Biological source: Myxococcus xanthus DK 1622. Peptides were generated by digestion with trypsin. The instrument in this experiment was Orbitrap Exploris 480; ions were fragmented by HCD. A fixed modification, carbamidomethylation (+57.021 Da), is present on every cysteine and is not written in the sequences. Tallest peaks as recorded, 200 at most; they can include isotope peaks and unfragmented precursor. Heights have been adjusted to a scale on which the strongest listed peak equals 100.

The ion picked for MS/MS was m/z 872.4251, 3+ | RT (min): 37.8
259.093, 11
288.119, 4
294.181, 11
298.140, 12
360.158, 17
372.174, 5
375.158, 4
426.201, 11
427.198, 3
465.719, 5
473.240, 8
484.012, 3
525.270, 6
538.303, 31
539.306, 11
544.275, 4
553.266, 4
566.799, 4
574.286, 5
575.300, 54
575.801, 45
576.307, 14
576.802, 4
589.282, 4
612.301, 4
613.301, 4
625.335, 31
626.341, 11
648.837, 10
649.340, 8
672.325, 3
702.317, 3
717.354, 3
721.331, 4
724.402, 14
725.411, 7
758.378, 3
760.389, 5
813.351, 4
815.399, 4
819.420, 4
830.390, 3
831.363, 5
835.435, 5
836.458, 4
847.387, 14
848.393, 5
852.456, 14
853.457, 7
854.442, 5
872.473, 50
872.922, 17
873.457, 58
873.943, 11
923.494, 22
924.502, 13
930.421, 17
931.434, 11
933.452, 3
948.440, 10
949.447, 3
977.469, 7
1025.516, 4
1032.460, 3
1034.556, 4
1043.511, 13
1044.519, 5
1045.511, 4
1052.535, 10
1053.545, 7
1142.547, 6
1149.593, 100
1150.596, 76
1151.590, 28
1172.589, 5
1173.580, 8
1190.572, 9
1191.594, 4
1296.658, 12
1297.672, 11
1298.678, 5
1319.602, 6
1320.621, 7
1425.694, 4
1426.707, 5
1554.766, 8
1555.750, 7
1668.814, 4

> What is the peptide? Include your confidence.
VEMLTSDATIEEFPEAQVSPFFK
Confidence: very strong, 99%

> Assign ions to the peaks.
internal EE 259.093, internal DAT 288.119, y2 294.181, internal PEA 298.140, b3 360.158, internal IEE 372.174, internal PEAQ 426.201, b4 473.240, internal PEAQV 525.270, y4 538.303, y4 isotope 539.306, b5 574.286, y10^2 575.300, y10^2 isotope 575.801, y10^2 2nd isotope 576.307, internal PEAQVS 612.301, y5 625.335, y5 isotope 626.341, y11^2 648.837, y11^2 isotope 649.340, y6 724.402, y6 isotope 725.411, y7-17 835.435, b8 847.387, b8 isotope 848.393, y7 852.456, y7 isotope 853.457, y8 923.494, y8 isotope 924.502, b9-18 930.421, b9 948.440, b9 isotope 949.447, b10-18 1043.511, b10-18 isotope 1044.519, y9 1052.535, y9 isotope 1053.545, y10 1149.593, y10 isotope 1150.596, y10 2nd isotope 1151.590, b11 1190.572, y11 1296.658, y11 isotope 1297.672, y11 2nd isotope 1298.678, b12 1319.602, y12 1425.694, y12 isotope 1426.707, y13 1554.766

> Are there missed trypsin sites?
Missed cleavages: none.